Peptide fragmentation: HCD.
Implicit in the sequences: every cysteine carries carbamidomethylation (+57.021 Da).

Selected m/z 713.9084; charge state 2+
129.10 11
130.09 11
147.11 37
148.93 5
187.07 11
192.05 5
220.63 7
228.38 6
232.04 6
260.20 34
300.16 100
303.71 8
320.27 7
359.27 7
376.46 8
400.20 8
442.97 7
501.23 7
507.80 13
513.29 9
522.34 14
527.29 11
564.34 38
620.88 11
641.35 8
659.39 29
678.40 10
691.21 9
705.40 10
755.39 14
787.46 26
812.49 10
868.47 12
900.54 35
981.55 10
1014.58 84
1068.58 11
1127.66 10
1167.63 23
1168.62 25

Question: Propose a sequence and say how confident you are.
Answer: ADLINLQHYVIK (prob. 0.99)

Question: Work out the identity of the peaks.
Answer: y(1)-H2O (129.10), y(1)-NH3 (130.09), y(1) (147.11), b(2) (187.07), y(2) (260.20), b(3) (300.16), y(3) (359.27), int. HYV (400.20), y(8)(2+) (507.80), int. HYVI (513.29), y(4) (522.34), b(5) (527.29), y(9)(2+) (564.34), y(10)(2+) (620.88), y(5) (659.39), y(11)(2+) (678.40), precursor-NH3(2+) (705.40), y(6) (787.46), y(7) (900.54), y(8) (1014.58), b(9) (1068.58), y(9) (1127.66), b(10) (1167.63)

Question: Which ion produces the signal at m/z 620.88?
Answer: The signal at m/z 620.88 is annotated y(10)(2+): the last 10 residues (LINLQHYVIK), charge 2+.

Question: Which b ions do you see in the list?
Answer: b2, b3, b5, b9 and b10.